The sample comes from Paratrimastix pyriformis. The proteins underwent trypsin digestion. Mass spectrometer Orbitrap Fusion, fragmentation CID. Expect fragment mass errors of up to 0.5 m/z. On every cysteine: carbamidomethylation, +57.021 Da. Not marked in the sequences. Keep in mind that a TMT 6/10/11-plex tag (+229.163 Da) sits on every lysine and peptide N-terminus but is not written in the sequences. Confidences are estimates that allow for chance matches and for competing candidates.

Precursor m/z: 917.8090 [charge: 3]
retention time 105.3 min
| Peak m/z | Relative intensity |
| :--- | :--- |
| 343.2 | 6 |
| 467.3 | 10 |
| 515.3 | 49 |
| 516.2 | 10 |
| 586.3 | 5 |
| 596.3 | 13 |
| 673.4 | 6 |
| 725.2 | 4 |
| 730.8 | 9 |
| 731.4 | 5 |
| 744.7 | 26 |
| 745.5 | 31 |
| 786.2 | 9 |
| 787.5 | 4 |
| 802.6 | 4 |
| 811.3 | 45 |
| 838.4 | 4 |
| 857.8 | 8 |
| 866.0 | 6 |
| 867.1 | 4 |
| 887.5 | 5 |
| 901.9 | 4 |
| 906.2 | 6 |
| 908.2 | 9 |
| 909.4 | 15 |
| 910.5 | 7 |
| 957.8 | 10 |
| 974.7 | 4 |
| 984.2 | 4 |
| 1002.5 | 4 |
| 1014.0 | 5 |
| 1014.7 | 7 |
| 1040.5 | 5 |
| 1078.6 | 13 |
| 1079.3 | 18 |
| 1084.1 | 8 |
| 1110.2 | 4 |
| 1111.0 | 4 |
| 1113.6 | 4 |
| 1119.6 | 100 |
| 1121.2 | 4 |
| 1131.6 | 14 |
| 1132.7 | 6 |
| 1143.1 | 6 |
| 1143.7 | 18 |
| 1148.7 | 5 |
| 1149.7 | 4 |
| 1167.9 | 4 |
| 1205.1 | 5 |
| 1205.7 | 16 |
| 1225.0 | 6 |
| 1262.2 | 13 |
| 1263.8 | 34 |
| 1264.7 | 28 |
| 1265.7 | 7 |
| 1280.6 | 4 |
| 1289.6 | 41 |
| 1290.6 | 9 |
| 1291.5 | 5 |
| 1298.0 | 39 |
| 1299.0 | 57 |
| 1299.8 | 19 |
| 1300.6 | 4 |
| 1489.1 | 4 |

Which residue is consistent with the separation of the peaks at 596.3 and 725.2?
A gap of 128.9 fits glutamate (E), residue mass 129.0.

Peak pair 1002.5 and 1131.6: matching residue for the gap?
The gap equals 129.1 and corresponds to glutamate (E), which has a residue mass of 129.0.

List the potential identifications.
#1 LGDASLESEKPQEALEEYER	confident

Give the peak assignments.
y3+ 467.3
y4+ 596.3
y5+ 725.2
y6+ 838.4
y7+ 909.4
y10+ 1263.8
y11++ 811.3
y19++ 1205.1
b1+ 343.2
b3+ 515.3
b4+ 586.3
b5+ 673.4
b8+ 1002.5
b9+ 1131.6
b10++ 744.7
b14++ 957.8
b15++ 1014.0
b16++ 1078.6
b17++ 1143.1
b19++ 1289.6
y17-H2O++ 1110.2
b9-H2O+ 1113.6
a7+ 887.5
b3+ M+1 516.2
y7+ M+1 910.5
b9+ M+1 1132.7
y10+ M+1 1264.7